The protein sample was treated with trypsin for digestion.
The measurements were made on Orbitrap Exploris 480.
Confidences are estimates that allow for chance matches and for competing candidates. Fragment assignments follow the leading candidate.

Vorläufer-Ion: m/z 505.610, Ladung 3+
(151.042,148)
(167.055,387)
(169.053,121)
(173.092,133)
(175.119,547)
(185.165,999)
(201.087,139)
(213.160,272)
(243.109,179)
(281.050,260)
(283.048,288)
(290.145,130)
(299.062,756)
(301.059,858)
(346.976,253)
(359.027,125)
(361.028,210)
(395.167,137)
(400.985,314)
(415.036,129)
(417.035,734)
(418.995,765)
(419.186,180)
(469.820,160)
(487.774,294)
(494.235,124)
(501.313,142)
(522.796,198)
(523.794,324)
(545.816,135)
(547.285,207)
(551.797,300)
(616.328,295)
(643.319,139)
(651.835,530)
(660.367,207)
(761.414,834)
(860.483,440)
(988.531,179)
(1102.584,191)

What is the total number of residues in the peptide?
A total of 13 residues.

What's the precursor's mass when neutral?
1513.808 Da, calculated as (m/z − 1.00728) × 3.

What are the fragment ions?
ion	m/z
y1	175.119
y2	290.145
y3	419.186
y4	547.285
y5	660.367
y6	761.414
y7	860.483
y8	988.531
y9	1102.584
y9^2+	551.797
y11^2+	651.835
b2	213.160
y11-NH3^2+	643.319
a2	185.165
int. AE-CO	173.092
int. AE	201.087
int. NQ	243.109

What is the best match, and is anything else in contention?
LVAENQVTLKEDR [99%]

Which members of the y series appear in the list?
y1, y2, y3, y4, y5, y6, y7, y8, y9 and y11.

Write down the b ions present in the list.
b2.

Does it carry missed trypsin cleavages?
1 in total, after K10.